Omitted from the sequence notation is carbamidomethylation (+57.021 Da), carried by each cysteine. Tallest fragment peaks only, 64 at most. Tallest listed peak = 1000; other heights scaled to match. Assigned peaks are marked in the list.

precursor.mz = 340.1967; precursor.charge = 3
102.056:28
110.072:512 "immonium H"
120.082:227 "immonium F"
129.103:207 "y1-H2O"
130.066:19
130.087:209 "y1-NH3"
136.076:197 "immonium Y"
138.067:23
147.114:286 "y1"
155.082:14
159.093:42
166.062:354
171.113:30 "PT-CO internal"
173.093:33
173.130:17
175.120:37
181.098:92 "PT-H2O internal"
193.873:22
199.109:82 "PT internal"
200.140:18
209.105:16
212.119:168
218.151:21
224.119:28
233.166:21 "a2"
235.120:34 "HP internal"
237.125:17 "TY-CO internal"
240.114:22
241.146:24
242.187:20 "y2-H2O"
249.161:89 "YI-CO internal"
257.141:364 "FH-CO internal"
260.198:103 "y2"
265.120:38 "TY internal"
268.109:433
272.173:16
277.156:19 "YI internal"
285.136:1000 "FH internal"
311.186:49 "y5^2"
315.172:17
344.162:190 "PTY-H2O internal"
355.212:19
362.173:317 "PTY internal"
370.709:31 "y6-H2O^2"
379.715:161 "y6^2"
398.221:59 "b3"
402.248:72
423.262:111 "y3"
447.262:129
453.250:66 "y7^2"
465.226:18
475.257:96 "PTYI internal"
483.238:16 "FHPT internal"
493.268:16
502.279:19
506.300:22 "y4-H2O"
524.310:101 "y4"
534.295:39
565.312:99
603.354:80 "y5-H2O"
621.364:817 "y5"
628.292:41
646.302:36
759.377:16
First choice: IFHPTYIK 0.99
PTMs: none
Error: +3.4 ppm
Backbone bonds with an ion: 7 of 7
Source protein: Cytochrome P450 4F3 (CYP4F3, Q08477)
Position in protein: 101-108
Precursor neutral mass: 1017.568 Da

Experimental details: organism=Homo sapiens. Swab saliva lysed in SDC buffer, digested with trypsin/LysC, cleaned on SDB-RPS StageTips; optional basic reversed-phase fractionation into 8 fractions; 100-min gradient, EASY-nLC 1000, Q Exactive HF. Experimental condition: material: saliva; clinical group: healthy; fraction: 3. Proteins were subjected to digestion with trypsin. Note that fragmentation was by HCD.